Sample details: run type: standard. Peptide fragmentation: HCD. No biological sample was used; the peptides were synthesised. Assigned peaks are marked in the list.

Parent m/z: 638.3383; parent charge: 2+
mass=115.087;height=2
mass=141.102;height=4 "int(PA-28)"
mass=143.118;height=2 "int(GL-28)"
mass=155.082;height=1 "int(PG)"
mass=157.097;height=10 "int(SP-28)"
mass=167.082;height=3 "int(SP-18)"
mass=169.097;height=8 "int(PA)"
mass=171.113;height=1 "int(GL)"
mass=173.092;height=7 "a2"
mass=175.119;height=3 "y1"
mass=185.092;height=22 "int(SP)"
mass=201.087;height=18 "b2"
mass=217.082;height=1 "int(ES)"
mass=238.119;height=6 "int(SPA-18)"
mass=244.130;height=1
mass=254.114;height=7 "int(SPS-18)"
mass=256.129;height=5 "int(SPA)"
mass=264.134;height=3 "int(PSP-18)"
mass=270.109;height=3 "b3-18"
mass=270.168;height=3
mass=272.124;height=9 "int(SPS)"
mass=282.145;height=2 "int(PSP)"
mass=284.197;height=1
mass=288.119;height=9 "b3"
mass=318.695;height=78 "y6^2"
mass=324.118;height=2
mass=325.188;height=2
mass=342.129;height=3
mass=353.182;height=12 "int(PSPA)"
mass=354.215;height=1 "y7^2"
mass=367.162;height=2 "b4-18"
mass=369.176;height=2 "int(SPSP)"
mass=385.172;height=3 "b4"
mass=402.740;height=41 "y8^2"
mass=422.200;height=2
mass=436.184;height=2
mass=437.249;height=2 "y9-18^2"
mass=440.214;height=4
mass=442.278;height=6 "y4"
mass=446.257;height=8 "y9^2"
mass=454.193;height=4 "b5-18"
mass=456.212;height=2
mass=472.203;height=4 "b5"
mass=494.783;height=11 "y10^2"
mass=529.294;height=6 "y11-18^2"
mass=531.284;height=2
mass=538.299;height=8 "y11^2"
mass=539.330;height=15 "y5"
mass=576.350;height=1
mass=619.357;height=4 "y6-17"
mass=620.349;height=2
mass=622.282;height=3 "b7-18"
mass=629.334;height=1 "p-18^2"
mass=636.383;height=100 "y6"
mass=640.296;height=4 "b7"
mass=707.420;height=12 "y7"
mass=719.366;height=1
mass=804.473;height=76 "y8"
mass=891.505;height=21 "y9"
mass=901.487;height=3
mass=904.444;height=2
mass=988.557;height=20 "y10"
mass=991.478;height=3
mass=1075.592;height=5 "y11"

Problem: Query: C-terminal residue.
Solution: R (arginine).

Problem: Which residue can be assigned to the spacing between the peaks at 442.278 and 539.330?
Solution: Peak-to-peak difference 97.052; matches proline (P), residue mass 97.053.

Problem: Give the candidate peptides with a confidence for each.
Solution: AESPSPAPPPGLR
Certainty: 99%